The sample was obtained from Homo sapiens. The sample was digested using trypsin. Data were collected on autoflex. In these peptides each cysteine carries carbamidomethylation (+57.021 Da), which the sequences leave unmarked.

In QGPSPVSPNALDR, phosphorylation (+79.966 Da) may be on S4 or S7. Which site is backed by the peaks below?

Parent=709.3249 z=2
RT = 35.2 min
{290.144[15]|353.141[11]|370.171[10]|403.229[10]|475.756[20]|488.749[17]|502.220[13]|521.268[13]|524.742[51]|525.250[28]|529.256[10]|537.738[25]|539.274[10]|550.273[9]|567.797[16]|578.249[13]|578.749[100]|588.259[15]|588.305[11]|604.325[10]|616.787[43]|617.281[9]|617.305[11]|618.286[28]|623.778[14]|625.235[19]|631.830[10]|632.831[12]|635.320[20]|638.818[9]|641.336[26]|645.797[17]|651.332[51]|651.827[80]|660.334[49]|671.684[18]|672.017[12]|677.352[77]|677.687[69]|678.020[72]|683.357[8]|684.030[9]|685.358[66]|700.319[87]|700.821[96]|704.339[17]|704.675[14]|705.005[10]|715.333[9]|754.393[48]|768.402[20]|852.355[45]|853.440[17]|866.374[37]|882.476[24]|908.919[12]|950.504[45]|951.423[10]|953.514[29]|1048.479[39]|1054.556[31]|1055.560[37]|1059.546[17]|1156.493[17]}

Looking at y9++ at 524.742, y7 at 852.355 and y9 at 1048.479, the match is with S7, not with S4. It sits on S7: QGPSPVS(ph)PNALDR.

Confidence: 99%
Identified fragments:
y2: 290.144
b4-NH3: 353.141
b4: 370.171
y3: 403.229
y9-H3PO4++: 475.756
y9++: 524.742
y11-H3PO4++: 567.797
y5: 588.305
y11++: 616.787
p-H3PO4++: 660.334
y6: 685.358
p-H2O++: 700.319
p-H2O++ M+1: 700.821
y7: 852.355
y8-H3PO4: 853.440
y9-H3PO4: 950.504
y8: 951.423
y9: 1048.479